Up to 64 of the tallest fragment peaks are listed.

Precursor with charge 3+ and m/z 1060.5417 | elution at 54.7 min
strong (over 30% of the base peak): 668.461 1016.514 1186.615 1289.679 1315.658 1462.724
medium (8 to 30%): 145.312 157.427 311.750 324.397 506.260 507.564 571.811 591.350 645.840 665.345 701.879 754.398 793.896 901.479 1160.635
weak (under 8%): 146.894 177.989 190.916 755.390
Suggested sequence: RTLSSTAQTTIEIDSLFEGIDFYTTITR
P(correct): 90%
Precursor error: -0.0 ppm | Intensity explained: 74% | Bond coverage: 10 of 27 | Stretches of unproven order: R1-I11, D14-L16, G19-I20, T24-R28
Fragment matches:
b11-H2O++: 571.811
y5+: 591.350
b13++: 701.879
y6+: 754.398
b15-H2O++: 793.896
y7+: 901.479
y8+: 1016.514
b11+: 1160.635
y10+: 1186.615
b12+: 1289.679
y11+: 1315.658
y12+: 1462.724

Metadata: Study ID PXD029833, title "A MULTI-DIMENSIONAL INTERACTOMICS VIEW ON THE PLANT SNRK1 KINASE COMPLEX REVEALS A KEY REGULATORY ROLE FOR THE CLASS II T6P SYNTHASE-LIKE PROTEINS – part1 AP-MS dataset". The sample was obtained from Arabidopsis thaliana. Peptides were generated by digestion with trypsin.